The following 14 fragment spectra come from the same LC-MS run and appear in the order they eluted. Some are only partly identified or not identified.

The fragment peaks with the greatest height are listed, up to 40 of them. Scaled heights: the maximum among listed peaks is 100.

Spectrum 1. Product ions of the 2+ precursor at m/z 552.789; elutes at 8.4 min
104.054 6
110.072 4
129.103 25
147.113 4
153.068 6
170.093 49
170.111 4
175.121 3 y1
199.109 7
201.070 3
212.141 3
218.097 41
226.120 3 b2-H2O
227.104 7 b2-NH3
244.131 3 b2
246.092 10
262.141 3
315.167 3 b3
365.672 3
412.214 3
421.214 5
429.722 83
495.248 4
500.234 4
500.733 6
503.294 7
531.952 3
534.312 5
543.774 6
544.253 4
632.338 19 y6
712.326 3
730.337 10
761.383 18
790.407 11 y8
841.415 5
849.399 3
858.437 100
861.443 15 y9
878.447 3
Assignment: DKASAGSDVVR [0.90]
Elemental formula: C44H77N15O18; Cleavages seen: 4 of 10; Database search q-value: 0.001

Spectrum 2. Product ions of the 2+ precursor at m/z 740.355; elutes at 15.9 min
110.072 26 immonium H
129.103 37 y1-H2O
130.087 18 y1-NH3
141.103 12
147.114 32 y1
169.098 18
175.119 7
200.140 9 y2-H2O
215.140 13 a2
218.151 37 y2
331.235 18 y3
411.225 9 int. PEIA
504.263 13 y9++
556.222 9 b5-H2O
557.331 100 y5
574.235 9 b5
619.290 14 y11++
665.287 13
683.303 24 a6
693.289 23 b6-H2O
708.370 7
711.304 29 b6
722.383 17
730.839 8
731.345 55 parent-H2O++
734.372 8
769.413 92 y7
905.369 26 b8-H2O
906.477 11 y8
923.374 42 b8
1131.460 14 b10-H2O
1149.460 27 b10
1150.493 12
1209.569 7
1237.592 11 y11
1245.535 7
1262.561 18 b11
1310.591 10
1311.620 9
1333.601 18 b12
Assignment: ELDDTHPDPEIAK [0.99]
Elemental formula: C63H98N16O25; Cleavages seen: 8 of 12; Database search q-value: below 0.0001

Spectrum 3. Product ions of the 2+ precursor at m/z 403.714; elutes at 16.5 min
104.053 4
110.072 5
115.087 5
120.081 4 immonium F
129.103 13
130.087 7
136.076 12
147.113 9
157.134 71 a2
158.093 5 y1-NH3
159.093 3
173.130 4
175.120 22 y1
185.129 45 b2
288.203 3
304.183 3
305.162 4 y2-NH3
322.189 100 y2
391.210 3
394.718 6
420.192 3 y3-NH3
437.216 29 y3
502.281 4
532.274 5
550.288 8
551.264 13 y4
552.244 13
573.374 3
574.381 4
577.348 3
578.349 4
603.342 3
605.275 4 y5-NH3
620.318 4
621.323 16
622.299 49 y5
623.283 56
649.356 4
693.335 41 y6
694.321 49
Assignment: LAANDFR [0.99]
Elemental formula: C35H55N11O11; Cleavages seen: 6 of 6; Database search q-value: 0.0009

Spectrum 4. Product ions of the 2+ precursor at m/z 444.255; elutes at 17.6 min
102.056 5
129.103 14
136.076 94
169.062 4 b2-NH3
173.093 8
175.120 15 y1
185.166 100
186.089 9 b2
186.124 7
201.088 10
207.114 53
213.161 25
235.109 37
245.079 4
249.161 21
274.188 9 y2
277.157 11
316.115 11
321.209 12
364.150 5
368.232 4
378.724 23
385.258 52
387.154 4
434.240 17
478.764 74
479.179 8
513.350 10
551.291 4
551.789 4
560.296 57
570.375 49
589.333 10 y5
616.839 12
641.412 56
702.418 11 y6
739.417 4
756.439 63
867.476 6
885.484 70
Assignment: GQLTVDVR [0.90]
Elemental formula: C37H66N12O13; Cleavages seen: 4 of 7; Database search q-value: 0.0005
Likely also present: VLYAEDAGKPLR, 3+, precursor 444.58. Ions: b2 213.161, y3 385.258, y4 513.350, y5 570.375, y6 641.412, y7 756.439, y8 885.484

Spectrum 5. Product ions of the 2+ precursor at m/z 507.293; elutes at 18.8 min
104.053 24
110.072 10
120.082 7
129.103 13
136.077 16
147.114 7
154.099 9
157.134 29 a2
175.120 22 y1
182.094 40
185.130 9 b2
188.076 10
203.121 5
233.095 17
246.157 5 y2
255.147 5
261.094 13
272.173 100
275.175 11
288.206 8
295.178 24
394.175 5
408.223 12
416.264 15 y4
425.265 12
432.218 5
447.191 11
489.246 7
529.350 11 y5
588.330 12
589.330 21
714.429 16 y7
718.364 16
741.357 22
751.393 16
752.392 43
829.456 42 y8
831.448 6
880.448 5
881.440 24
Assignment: ALDGQIAVAR [0.99]
Elemental formula: C43H76N14O14; Cleavages seen: 6 of 9; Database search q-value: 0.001

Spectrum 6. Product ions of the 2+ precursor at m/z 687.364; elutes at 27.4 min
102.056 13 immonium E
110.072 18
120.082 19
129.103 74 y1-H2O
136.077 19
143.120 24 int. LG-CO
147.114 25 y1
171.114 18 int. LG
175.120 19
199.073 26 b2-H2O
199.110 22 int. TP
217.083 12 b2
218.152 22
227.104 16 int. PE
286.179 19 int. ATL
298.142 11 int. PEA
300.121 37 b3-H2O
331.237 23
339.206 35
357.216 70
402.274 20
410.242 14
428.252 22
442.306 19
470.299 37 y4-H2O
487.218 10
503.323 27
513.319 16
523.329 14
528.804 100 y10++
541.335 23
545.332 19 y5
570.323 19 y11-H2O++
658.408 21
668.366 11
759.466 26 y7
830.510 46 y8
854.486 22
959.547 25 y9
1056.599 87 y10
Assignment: DTTPEATLGVIEK [0.99]
Elemental formula: C59H100N14O23; Cleavages seen: 7 of 12; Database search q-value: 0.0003

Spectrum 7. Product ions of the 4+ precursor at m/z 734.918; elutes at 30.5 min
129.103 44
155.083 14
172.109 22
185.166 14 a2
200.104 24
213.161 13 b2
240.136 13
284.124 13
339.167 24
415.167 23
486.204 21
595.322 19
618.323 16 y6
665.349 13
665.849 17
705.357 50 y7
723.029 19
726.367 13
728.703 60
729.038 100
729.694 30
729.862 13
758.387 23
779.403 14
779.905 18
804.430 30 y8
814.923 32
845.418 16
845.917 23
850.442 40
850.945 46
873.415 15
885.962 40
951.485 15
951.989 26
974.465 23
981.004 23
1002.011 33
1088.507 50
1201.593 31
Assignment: LVTPEGKPVSVVALKEGDTVLVSTDVAGR [0.60]; something else [0.40]
Likely also present: QATMAAAVEKINTDYTVYGR, 3+, precursor 734.71. Ions: b2 200.104, y5 595.322, y6 758.387, b9 873.415, y9 1088.507, y10 1201.593

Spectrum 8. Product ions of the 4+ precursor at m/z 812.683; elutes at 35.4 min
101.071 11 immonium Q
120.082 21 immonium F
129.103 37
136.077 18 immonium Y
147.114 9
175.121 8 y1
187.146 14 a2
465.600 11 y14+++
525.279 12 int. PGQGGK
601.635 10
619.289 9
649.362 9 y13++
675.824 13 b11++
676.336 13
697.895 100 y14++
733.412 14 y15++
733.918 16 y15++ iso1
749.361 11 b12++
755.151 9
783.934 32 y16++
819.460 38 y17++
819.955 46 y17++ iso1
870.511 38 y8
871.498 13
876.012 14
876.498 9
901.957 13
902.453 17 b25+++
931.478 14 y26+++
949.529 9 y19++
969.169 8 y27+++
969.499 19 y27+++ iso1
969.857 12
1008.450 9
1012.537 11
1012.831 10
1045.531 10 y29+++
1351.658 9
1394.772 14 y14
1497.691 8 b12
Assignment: LTQIDYEREMAFIATAPGQGGKPETLGVVR [0.90]
Elemental formula: C143H231N39O45S; Cleavages seen: 13 of 29; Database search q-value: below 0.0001

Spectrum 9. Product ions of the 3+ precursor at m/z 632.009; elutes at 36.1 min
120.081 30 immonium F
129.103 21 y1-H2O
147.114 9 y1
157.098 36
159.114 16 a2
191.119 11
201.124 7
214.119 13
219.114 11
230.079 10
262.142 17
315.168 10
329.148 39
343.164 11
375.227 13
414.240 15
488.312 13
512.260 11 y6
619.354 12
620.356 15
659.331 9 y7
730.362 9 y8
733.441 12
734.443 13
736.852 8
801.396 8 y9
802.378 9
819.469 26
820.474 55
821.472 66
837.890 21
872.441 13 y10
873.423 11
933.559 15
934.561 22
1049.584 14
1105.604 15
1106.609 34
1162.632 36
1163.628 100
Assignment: SVGPVNIQQVAAAFGGGGHK [0.90]
Elemental formula: C83H132N26O25; Cleavages seen: 6 of 19; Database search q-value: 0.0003
Likely also present: VGGDISIMLLDK, 2+, precursor 630.85. Ions: b2 157.098, b3 214.119, y2 262.142, b4 329.148, y3 375.227, y4 488.312, y5 619.354, y7 819.469

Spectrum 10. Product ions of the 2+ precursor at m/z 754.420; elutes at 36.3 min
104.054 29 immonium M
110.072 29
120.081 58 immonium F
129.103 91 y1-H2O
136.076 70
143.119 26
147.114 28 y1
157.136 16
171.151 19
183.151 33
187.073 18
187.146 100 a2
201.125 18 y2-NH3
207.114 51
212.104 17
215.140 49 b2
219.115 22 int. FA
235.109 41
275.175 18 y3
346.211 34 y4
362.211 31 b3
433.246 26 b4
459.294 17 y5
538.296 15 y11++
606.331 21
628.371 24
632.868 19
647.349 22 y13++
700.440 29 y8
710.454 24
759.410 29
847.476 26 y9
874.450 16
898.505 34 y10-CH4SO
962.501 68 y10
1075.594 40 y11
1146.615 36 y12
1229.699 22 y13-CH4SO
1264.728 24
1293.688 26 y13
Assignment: TIFALDM[Oxidation]GALIAGAK [0.99]
Elemental formula: C68H114N16O20S; Cleavages seen: 10 of 14; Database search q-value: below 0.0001

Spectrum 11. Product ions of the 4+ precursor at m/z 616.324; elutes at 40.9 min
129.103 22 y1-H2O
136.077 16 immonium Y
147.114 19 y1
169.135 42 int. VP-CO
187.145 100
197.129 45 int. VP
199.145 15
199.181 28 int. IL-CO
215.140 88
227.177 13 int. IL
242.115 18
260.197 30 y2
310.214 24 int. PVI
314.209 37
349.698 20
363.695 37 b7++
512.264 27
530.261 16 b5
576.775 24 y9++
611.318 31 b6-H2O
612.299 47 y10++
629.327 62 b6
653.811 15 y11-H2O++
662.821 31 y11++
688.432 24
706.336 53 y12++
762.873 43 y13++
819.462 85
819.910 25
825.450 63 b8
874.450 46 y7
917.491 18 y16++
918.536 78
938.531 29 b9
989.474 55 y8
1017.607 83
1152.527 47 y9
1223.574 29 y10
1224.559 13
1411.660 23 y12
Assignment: GKDQTVPVILSTAYDSFQHDLK [0.99]
Elemental formula: C110H172N28O36; Cleavages seen: 13 of 21; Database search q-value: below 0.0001
Likely also present: TIVVMVETLVK, 2+, precursor 616.37. Ions: b2 215.140, b3 314.209, y6 688.432, y8 918.536, y9 1017.607

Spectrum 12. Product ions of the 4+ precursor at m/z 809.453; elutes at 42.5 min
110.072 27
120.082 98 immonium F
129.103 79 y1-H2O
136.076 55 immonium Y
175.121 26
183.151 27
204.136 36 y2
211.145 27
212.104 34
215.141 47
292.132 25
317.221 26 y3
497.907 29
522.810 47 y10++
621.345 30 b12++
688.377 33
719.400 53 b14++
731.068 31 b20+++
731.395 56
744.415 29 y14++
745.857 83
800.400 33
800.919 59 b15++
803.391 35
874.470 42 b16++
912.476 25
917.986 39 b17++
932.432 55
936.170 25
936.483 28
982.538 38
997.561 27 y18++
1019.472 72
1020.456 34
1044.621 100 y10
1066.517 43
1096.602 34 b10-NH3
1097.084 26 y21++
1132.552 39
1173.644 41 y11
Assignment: FDELRKPGVAAGPVYFSKVEPGIFEAILGK [0.90]
Elemental formula: C153H236N36O41; Cleavages seen: 10 of 29; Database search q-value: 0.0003

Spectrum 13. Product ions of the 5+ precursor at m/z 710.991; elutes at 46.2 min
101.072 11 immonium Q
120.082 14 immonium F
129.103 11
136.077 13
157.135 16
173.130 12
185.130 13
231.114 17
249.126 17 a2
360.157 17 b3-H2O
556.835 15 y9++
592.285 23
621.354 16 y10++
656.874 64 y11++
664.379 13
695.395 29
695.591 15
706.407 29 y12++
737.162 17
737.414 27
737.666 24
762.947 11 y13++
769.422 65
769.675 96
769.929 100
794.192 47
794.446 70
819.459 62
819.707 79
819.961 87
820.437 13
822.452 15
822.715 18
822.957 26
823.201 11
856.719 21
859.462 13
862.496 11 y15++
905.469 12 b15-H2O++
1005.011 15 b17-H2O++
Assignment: EFTVEVNEIRRPEIDAQLVAENIALQLERR [0.60]; something else [0.40]

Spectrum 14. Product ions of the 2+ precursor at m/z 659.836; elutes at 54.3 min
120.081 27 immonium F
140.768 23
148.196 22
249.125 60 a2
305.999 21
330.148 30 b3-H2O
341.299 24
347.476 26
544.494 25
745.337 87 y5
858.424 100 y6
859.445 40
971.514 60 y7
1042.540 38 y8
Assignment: EFALLEYFMR [0.90]
Elemental formula: C63H91N13O16S; Cleavages seen: 4 of 9; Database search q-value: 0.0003

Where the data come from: For digestion, trypsin was used. The spectra come from Orbitrap Exploris 480, and fragmentation was by HCD.